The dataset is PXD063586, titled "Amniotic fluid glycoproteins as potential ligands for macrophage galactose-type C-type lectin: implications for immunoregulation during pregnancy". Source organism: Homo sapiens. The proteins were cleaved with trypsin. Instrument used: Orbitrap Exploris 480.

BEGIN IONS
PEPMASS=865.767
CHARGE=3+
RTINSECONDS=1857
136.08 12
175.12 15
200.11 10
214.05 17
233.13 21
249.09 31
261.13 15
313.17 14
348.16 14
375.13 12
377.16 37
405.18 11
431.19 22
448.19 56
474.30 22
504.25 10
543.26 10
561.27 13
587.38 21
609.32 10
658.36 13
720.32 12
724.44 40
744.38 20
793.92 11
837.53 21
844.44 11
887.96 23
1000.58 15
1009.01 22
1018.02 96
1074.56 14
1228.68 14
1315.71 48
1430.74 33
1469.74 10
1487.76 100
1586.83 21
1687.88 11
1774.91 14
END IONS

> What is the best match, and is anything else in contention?
TM(ox)QALPYSTVGN(deam)SNNYLHLSVLR
Conf.: 99%
Could also be: none

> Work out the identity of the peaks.
Y immonium = 136.08; y1 = 175.12; PY-CO internal = 233.13; PY internal = 261.13; PYS internal = 348.16; b4 = 448.19; y4 = 474.30; b5-H2O = 543.26; b5 = 561.27; y5 = 587.38; y11++ = 658.36; y13++ = 744.38; y14++ = 793.92; y7 = 837.53; y15++ = 844.44; y16++ = 887.96; y18-H2O++ = 1009.01; y18++ = 1018.02; y19++ = 1074.56; y10 = 1228.68; y11 = 1315.71; y12 = 1430.74; y13-H2O = 1469.74; y13 = 1487.76; y14 = 1586.83; y15 = 1687.88; y16 = 1774.91

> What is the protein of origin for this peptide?
Complement C3 (C3, P01024), residues 440 to 462.

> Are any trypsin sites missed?
Count: 0.